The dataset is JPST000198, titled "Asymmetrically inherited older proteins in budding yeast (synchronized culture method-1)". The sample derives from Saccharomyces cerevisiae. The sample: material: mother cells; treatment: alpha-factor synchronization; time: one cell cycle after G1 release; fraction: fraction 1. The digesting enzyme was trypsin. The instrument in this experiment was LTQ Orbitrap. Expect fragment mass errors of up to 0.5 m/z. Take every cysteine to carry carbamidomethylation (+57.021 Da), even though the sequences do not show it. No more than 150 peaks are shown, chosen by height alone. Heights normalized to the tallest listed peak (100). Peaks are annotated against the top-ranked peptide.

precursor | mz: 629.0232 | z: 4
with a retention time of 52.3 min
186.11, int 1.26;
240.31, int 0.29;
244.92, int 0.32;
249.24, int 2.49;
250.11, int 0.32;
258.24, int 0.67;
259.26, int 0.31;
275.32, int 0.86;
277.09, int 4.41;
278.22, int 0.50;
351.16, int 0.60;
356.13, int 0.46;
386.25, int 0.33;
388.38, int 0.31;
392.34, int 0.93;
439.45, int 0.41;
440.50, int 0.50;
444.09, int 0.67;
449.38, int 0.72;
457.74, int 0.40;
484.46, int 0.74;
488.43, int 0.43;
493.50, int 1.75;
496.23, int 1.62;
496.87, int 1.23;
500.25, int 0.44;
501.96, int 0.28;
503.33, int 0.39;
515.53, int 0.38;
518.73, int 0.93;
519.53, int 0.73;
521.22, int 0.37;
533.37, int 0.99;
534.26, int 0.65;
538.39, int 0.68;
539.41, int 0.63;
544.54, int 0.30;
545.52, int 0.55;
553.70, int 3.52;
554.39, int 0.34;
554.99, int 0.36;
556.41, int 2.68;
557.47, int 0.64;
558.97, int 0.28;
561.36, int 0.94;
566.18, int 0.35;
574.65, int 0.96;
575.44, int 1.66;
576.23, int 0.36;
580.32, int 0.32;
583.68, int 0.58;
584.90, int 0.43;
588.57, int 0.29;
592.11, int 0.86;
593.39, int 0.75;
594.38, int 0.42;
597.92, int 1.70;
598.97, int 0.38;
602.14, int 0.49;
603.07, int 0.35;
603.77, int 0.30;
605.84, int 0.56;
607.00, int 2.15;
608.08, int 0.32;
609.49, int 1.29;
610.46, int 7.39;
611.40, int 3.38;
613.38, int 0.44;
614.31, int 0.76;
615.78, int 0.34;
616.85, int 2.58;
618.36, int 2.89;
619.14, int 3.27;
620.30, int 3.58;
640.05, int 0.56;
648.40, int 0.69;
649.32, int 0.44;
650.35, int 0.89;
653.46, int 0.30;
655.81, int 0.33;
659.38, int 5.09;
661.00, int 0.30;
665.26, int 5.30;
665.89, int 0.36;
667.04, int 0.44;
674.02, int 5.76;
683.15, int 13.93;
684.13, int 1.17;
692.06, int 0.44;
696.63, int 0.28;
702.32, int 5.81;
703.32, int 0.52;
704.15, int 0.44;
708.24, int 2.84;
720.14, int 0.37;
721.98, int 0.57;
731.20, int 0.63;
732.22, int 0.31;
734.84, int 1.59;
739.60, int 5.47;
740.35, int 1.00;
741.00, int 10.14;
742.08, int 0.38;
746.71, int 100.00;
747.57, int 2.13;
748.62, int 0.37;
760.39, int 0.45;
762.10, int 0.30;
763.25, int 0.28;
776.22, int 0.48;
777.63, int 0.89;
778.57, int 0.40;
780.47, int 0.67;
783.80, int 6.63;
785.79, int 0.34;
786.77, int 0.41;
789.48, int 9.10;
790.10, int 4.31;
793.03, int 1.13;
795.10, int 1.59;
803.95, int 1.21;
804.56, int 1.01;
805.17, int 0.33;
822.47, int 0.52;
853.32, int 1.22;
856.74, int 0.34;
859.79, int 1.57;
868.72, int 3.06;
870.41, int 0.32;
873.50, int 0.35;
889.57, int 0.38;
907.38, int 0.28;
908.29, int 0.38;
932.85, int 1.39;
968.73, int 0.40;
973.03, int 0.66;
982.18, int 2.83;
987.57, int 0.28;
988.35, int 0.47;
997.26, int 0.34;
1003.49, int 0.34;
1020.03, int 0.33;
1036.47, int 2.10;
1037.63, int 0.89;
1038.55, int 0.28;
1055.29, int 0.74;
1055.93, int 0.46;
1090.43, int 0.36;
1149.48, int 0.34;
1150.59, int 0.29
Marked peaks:
ion	m/z
y9++	553.70
y10++ +E	618.36
y11++ +E	683.15
y12++ +I	739.60
y14++ +EE	868.72
y16+++ +EK	665.26
y17+++ +E	708.24
y18+++ +D	746.71
y19+++ +E	789.48
b2+ +FE	277.09
b8+	1036.47
y11-H2O++	674.02
a2+	249.24
b8+ isotope	1037.63
Best candidate: FEDEEKEEIEEDNTKDEEQK (prob. 0.99)
PTMs: none | Mass error: +1.0 ppm | Explained intensity: 54% | Cleavages seen: 9 of 19 | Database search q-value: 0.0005 | From protein: Chromatin modification-related protein EAF7 (EAF7, P53911) | Protein positions: 255-274 | Species: Saccharomyces cerevisiae